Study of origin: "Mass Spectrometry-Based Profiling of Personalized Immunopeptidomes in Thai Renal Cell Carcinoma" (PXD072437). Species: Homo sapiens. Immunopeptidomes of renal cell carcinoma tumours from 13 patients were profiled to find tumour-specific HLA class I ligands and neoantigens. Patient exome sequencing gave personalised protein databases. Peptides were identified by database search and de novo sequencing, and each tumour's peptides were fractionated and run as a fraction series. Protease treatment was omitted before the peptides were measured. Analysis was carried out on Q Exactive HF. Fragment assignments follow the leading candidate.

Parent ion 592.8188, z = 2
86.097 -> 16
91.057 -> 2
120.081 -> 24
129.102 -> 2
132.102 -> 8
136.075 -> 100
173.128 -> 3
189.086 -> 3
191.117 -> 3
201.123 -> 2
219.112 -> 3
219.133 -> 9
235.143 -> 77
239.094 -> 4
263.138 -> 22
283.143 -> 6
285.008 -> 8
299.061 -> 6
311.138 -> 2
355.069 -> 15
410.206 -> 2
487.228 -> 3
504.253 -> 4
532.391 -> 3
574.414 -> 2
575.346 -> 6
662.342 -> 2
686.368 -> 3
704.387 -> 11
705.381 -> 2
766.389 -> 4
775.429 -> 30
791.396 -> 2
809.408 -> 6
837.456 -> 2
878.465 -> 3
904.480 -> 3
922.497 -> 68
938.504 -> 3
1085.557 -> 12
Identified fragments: y1 +L (132.102), y2 +S (219.133), y5 +RVT (575.346), y6 +E (704.387), y7 +A (775.429), y8 +F (922.497), y9 +Y (1085.557), b2 +VY (263.138), b3 +F (410.206), b6 +AER (766.389), y2-H2O (201.123), y8-H2O (904.480), a2 (235.143), internal-TS (189.086), internal-FA-CO (191.117), internal-FA (219.112), internal-YF-CO (283.143), internal-YF (311.138), internal-FAER (504.253), L/I immonium (86.097), F immonium (120.081), Y immonium (136.075)
Ranking: {"VYFAERVTSL": "high"}
Monoisotopic mass: 1183.6237 Da
Matched intensity: 86%
Bond coverage: 8 of 9
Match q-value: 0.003
Source protein: Cysteine-rich protein 1 (CRIP1, P50238)
Neutral mass: 1183.623 Da
Stretches of unproven order: V7-T8